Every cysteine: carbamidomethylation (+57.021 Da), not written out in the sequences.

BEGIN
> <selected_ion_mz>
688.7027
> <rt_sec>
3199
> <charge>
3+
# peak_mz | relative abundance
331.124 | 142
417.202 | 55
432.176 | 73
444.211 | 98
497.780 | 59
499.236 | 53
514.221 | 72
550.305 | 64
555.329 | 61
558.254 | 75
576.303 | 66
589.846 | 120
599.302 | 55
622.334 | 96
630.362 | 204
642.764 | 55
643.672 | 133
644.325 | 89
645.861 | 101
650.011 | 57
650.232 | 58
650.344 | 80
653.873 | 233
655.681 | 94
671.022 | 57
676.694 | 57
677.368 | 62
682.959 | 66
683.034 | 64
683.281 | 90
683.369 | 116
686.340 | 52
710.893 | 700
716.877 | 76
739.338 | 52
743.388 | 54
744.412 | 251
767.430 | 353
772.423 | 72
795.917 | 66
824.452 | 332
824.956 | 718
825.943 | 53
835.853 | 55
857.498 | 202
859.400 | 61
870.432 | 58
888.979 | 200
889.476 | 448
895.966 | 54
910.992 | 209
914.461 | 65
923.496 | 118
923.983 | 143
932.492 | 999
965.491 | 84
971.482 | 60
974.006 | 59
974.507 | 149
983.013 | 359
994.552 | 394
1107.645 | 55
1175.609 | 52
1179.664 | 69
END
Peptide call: VTSENINQAIHINGS[+27.9949]IVVK
Confidence: fair, 80%
Fragment assignments: 744.412 -> y(7), 857.498 -> y(8), 994.552 -> y(9), 497.780 -> y(9)++, 1107.645 -> y(10), 589.846 -> y(11)++, 653.873 -> y(12)++, 710.893 -> y(13)++, 767.430 -> y(14)++, 824.452 -> y(15)++, 888.979 -> y(16)++, 932.492 -> y(17)++, 983.013 -> y(18)++, 655.681 -> y(18)+++, 417.202 -> b(4), 644.325 -> b(6), 923.496 -> y(17)-H2O++, 923.983 -> y(17)-NH3++, 974.006 -> y(18)-H2O++, 974.507 -> y(18)-NH3++, 514.221 -> b(5)-NH3, 683.034 -> parent-NH3+++, 331.124 -> int SEN, 683.369 -> parent-NH3+++ 13C

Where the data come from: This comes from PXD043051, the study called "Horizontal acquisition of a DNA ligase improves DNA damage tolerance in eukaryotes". The sample is from Adineta vaga. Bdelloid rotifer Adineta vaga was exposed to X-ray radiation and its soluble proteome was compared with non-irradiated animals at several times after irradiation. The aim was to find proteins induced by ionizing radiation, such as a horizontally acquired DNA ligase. Conditions of this sample: material: whole animal soluble protein extract. Enzyme used for proteolysis: trypsin. Mass spectrometer: timsTOF Pro.